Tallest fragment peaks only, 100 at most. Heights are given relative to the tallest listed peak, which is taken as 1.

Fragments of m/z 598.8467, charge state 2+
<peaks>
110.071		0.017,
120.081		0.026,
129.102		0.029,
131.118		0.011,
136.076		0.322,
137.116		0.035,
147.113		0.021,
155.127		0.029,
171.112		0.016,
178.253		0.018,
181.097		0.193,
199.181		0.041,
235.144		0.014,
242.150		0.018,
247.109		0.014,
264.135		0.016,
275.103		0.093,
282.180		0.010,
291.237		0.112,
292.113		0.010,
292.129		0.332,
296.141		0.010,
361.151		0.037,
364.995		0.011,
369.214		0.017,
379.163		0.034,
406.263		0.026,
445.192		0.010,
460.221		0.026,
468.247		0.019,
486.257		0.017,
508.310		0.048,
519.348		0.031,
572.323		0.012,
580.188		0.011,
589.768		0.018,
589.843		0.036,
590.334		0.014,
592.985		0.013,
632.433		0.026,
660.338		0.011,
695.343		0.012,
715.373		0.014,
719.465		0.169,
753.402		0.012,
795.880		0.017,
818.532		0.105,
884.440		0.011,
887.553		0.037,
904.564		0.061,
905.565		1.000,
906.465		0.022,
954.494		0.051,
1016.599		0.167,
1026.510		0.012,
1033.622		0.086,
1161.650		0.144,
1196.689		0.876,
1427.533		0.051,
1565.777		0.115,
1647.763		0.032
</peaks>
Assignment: YQSVSLLDK[Label:13C(6)15N(2)]K[Label:13C(6)15N(2)]
Conf.: confident
Formula: C41[13C]12H89N9[15N]4O17
Precursor mass error: +0.4 ppm
Share of listed intensity explained: 77%
Bonds covered: 9 of 9
Neutral mass: 1195.679 Da
Annotation:
  905.565 y8
  1196.689 parent
  292.129 b2
  136.076 Imm-Y
  719.465 y6
  1016.599 y9-NH3
  291.237 y2
  818.532 y7
  275.103 b2-NH3
  1033.622 y9
  508.310 y9-H2O²⁺
  361.151 b3-H2O
  887.553 y8-H2O
  589.843 parent-H2O²⁺
  137.116 y1-H2O
  379.163 b3
  519.348 y4
  155.127 y1
  406.263 y3
  460.221 b4-H2O
  632.433 y5
  906.465 b8
  264.135 a2
  590.334 parent-NH3²⁺
  660.338 b6-H2O

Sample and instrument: Organism(s): Homo sapiens. The study identifies proteins that interact with PD-1 in Jurkat T cells expressing Twin-Strep-tagged PD-1 after contact with SILAC heavy-labelled Raji B cells, expressing or lacking PD-L1, that present the superantigen SEE. Cells were analysed before stimulation and after 2 min of stimulation, in three independent replicates. Recorded for this sample: strain: Jurkat T cells with heavy-labelled Raji B cells; material: PD-1-OST affinity-purified complexes from cell lysate; extract: Strep-Tactin affinity purification. enzyme=trypsin. Data acquired on Orbitrap Fusion Lumos. These are deconvoluted peaks, so an ion of higher charge, the precursor included, can appear at its 1+ m/z.